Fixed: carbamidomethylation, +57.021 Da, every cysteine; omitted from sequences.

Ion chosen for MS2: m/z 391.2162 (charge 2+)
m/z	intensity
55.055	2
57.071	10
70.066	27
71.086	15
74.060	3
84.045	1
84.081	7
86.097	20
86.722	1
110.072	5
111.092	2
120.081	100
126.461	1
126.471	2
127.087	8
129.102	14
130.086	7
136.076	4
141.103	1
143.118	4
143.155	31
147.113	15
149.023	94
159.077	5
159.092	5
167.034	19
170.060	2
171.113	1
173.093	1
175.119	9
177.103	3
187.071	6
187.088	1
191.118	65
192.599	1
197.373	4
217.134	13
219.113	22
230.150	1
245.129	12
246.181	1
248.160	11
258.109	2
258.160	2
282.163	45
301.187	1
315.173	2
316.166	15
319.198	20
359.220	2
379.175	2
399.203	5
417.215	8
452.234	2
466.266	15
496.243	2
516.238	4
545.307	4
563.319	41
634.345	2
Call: FAPFATK, very high, 99%
Modifications: none
Molecular formula: C39H56N8O9
Theoretical neutral mass: 780.4170 Da
Bond coverage: 5 of 6
Source protein: Exoribonuclease phosphorolytic domain-containing protein (SMACR_03807, A0A8S9A7A2)
Protein's organism: Sordaria macrospora
Identified fragments:
immonium P 70.07
immonium T 74.06
immonium K-NH3 84.08
immonium F 120.08
y1-H2O 129.10
y1-NH3 130.09
y1 147.11
int. AT 173.09
a2 191.12
int. PF-CO 217.13
b2 219.11
y2-H2O 230.15
int. PF 245.13
y2 248.16
y5++ 282.16
y3-H2O 301.19
b3 316.17
y3 319.20
int. PFAT 417.22
y4 466.27
y5-H2O 545.31
y5 563.32

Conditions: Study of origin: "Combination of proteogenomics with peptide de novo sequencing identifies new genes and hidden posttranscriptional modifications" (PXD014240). Species of origin: Sordaria macrospora. Experimental condition: strain: R19027 (wild type); genotype: wild type; genome: PRJNA391581; material: mycelium; time: 7 days; medium: BMM liquid medium; method: trypsin digestion, pH 8. For digestion, trypsin was used.